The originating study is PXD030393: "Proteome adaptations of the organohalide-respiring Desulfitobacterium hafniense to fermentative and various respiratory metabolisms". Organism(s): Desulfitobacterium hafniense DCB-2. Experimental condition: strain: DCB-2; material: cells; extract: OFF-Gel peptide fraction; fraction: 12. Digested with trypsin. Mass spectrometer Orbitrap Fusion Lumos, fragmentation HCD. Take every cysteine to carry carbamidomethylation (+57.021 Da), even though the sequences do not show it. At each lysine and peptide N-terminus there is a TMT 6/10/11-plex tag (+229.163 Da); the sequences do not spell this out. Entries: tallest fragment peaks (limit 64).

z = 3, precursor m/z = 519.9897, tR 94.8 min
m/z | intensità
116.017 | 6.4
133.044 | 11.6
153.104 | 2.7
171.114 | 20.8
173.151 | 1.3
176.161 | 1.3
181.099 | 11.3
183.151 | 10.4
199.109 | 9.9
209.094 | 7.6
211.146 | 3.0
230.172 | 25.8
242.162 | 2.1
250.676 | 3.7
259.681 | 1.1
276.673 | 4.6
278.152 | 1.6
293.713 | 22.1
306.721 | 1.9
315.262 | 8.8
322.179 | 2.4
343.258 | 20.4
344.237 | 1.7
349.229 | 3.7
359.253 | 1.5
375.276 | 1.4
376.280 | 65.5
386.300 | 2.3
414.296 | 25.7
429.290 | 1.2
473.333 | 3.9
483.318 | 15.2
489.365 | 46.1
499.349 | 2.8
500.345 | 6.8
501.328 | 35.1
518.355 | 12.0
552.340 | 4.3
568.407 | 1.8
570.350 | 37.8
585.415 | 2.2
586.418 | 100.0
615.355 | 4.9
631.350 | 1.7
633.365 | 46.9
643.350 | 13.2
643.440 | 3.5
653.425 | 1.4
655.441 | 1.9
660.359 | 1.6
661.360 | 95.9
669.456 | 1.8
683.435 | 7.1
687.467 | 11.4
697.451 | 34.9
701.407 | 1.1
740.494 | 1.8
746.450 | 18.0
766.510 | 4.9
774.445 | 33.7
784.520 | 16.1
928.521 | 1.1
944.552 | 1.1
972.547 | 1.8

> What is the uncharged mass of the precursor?
1556.947 Da, where the mass equals 3 times (m/z − 1.00728).

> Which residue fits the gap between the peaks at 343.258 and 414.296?
Gap 71.038: alanine (A), residue mass 71.037.

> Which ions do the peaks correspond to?
376.280 y1+; 489.365 y2+; 586.418 y3+; 293.713 y3++; 687.467 y4+; 344.237 y4++; 784.520 y5+; 343.258 b1+; 414.296 b2+; 501.328 b3+; 661.360 b4+; 774.445 b5+; 972.547 b7+; 359.253 y1-NH3+; 568.407 y3-H2O+; 669.456 y4-H2O+; 766.510 y5-H2O+; 483.318 b3-H2O+; 643.350 b4-H2O+; 315.262 a1+; 386.300 a2+; 473.333 a3+; 633.365 a4+; 746.450 a5+; 944.552 a7+; 171.114 int(PT-CO); 181.099 int(PT-H2O); 183.151 int(LP-CO); 199.109 int(PT); 211.146 int(LP); 133.044 imm(C(cam)); 230.172 cleaved tag

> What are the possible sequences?
IASCLPTPLK
How sure: 99%
Not ruled out: none

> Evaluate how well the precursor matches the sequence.
The error is +6.9 ppm, given a calculated m/z of 519.9861.

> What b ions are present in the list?
b1, b2, b3, b4, b5 and b7.

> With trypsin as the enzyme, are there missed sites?
None present.

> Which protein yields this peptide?
ATP-dependent endonuclease of the OLD family-like protein (Dhaf_4449, B8FVQ2), residues 137 to 146.